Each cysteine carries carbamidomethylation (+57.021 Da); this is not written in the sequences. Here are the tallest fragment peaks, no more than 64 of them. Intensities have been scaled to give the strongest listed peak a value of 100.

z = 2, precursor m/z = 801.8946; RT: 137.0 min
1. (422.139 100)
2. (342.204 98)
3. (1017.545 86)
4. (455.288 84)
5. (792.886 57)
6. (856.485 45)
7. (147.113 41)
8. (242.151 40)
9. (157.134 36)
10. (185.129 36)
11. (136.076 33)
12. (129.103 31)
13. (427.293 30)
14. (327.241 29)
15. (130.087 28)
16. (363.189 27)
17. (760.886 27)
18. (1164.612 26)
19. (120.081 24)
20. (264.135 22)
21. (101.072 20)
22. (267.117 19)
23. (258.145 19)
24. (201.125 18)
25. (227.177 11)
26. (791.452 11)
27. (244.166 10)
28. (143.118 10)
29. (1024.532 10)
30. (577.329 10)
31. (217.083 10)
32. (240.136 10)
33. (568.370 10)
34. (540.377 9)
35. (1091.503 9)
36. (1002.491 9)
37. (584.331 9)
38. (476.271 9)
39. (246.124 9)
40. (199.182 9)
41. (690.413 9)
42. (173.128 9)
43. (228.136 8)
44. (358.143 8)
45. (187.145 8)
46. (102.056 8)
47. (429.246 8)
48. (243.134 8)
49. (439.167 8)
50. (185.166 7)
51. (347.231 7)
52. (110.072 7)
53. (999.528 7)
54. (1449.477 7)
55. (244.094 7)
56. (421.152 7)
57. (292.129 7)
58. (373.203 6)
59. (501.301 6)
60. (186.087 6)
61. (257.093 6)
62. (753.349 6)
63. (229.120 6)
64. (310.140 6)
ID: QYM(ox)FPETLTISEK
Probability: 0.99
Modifications: oxidation on M3
Mass error: +6.2 ppm
Explained intensity: 48%
Bond coverage: 9 of 12
Source protein: Alpha-1,6-mannosyl-glycoprotein 2-beta-N-acetylglucosaminyltransferase (MGAT2, Q10469)
Taxon: Homo sapiens
Precursor neutral mass: 1601.775 Da
Stretches of unproven order: Q1-Y2, P5-E6, S11-E12
Ions assigned:
1. (422.139 100) [b3-NH3]
2. (342.204 98) [none]
3. (1017.545 86) [y9]
4. (455.288 84) [none]
5. (792.886 57) [p-H2O²⁺]
6. (856.485 45) [none]
7. (147.113 41) [y1]
8. (242.151 40) [none]
9. (157.134 36) [none]
10. (185.129 36) [none]
11. (136.076 33) [immonium Y]
12. (129.103 31) [y1-H2O]
13. (427.293 30) [none]
14. (327.241 29) [none]
15. (130.087 28) [y1-NH3]
16. (363.189 27) [y3]
17. (760.886 27) [none]
18. (1164.612 26) [y10]
19. (120.081 24) [immonium F]
20. (264.135 22) [a2]
21. (101.072 20) [a1]
22. (267.117 19) [none]
23. (258.145 19) [y2-H2O]
24. (201.125 18) [IS internal]
25. (227.177 11) [none]
26. (791.452 11) [y7]
27. (244.166 10) [none]
28. (143.118 10) [none]
29. (1024.532 10) [none]
30. (577.329 10) [y5]
31. (217.083 10) [SE internal]
32. (240.136 10) [none]
33. (568.370 10) [none]
34. (540.377 9) [none]
35. (1091.503 9) [none]
36. (1002.491 9) [none]
37. (584.331 9) [none]
38. (476.271 9) [y4]
39. (246.124 9) [none]
40. (199.182 9) [none]
41. (690.413 9) [y6]
42. (173.128 9) [IS-CO internal]
43. (228.136 8) [none]
44. (358.143 8) [none]
45. (187.145 8) [none]
46. (102.056 8) [immonium E]
47. (429.246 8) [none]
48. (243.134 8) [none]
49. (439.167 8) [b3]
50. (185.166 7) [none]
51. (347.231 7) [none]
52. (110.072 7) [none]
53. (999.528 7) [y9-H2O]
54. (1449.477 7) [none]
55. (244.094 7) [none]
56. (421.152 7) [b3-H2O]
57. (292.129 7) [b2]
58. (373.203 6) [none]
59. (501.301 6) [none]
60. (186.087 6) [none]
61. (257.093 6) [none]
62. (753.349 6) [none]
63. (229.120 6) [none]
64. (310.140 6) [none]

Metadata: Derived from Homo sapiens. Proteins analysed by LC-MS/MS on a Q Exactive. The sample: method: Q Exactive, LC-MS/MS. Proteolysis was carried out with trypsin. The fragments were produced by HCD.